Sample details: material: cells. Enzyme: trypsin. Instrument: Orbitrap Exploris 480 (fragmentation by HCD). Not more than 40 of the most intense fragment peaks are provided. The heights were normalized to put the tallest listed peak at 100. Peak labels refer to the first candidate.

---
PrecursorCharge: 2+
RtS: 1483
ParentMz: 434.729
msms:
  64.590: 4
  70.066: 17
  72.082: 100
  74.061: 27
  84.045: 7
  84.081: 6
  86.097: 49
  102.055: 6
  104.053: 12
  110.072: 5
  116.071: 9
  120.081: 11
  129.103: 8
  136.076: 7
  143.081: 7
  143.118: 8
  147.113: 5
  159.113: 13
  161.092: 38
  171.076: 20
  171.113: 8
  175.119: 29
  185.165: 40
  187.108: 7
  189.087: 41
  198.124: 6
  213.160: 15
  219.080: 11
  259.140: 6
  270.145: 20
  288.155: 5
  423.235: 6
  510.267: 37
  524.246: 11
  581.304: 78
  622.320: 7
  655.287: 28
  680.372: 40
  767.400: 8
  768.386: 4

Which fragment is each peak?
72.082 (immonium V); 74.061 (a(1)); 120.081 (immonium F); 143.118 (internal VA-CO); 159.113 (internal SV-CO); 161.092 (a(2)); 171.076 (b(2)-H2O); 171.113 (internal VA); 175.119 (y(1)); 187.108 (internal SV); 189.087 (b(2)); 259.140 (y(2)-NH3); 270.145 (b(3)-H2O); 288.155 (b(3)); 423.235 (y(3)); 510.267 (y(4)); 581.304 (y(5)); 680.372 (y(6)); 767.400 (y(7))

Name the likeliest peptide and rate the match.
TSVASFTR [firm, 99%]

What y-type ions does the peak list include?
y1, y3, y4, y5, y6 and y7.